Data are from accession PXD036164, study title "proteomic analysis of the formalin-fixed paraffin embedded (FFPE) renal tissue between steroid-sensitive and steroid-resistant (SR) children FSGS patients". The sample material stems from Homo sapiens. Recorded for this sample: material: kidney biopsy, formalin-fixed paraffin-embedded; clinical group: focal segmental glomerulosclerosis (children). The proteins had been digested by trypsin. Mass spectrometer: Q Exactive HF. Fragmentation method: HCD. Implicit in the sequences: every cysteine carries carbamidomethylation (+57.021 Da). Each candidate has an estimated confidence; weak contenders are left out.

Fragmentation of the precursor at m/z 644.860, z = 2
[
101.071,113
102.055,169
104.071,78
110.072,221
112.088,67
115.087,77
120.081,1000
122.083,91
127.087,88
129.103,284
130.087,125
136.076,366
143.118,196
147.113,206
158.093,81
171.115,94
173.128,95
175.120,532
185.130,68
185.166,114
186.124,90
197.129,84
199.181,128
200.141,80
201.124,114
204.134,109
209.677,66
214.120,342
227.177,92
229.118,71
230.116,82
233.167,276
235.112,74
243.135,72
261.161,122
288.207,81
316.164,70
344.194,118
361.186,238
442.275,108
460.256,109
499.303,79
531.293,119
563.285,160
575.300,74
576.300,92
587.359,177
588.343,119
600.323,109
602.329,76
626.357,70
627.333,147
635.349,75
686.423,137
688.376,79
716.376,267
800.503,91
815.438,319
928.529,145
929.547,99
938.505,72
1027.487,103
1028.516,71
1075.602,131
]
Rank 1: VNFLVNAAGIN[Deamidated]R
P(correct): 0.98
Other possibilities: nothing close
Theoretical neutral mass: 1287.6935 Da
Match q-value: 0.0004
Species: Homo sapiens
Precursor neutral mass: 1287.705 Da
Ions assigned:
[
101.071,113 unassigned
102.055,169 unassigned
104.071,78 unassigned
110.072,221 unassigned
112.088,67 Imm-R-NH3
115.087,77 unassigned
120.081,1000 Imm-F
122.083,91 unassigned
127.087,88 unassigned
129.103,284 unassigned
130.087,125 unassigned
136.076,366 unassigned
143.118,196 unassigned
147.113,206 unassigned
158.093,81 y1-NH3+
171.115,94 unassigned
173.128,95 unassigned
175.120,532 y1+
185.130,68 unassigned
185.166,114 unassigned
186.124,90 a2+
197.129,84 unassigned
199.181,128 unassigned
200.141,80 unassigned
201.124,114 unassigned
204.134,109 unassigned
209.677,66 unassigned
214.120,342 b2+
227.177,92 unassigned
229.118,71 unassigned
230.116,82 unassigned
233.167,276 unassigned
235.112,74 unassigned
243.135,72 unassigned
261.161,122 unassigned
288.207,81 unassigned
316.164,70 unassigned
344.194,118 unassigned
361.186,238 b3+
442.275,108 unassigned
460.256,109 y4+
499.303,79 unassigned
531.293,119 y5+
563.285,160 unassigned
575.300,74 unassigned
576.300,92 unassigned
587.359,177 unassigned
588.343,119 unassigned
600.323,109 unassigned
602.329,76 y6+
626.357,70 unassigned
627.333,147 unassigned
635.349,75 unassigned
686.423,137 unassigned
688.376,79 unassigned
716.376,267 y7+
800.503,91 unassigned
815.438,319 y8+
928.529,145 y9+
929.547,99 unassigned
938.505,72 unassigned
1027.487,103 unassigned
1028.516,71 unassigned
1075.602,131 y10+
]